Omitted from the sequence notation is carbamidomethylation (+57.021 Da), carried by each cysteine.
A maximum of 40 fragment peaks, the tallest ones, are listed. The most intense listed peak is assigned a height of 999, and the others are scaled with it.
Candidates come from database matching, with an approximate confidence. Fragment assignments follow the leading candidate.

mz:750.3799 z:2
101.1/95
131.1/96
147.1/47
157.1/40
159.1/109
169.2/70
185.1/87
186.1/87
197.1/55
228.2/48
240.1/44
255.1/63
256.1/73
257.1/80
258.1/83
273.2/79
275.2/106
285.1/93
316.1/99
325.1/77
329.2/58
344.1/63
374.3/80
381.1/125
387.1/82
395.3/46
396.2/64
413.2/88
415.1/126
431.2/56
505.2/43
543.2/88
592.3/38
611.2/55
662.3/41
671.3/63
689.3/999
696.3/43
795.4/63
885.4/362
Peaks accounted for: y1 +K (147.1) | y2 +Q (275.2) | y3 +V (374.3) | y4 +M (505.2) | y5 +S (592.3) | y6 +P (689.3) | y8 +PV (885.4) | b2 +SA (159.1) | b4 +QG (344.1) | b5 +S (431.2) | y2-H2O (257.1) | y2-NH3 (258.1) | y13-H2O²⁺ (662.3) | b5-H2O (413.2) | a2 (131.1) | a4 (316.1)
Match: SAQGSPSPVPSMVQK
ID confidence: 0.99
Not ruled out: nothing close
Monoisotopic mass: 1498.7450 Da
Precursor mass error: +0.2 ppm
Share of listed intensity explained: 58%
Stretches of unproven order: S1-A2, Q3-G4, P6-S7, P8-V9

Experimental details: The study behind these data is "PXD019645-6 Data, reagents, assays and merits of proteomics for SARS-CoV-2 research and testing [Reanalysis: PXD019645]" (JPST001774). Digested with trypsin. Source instrument: Orbitrap Fusion Lumos. Fragment m/z values are accurate only to about 0.5.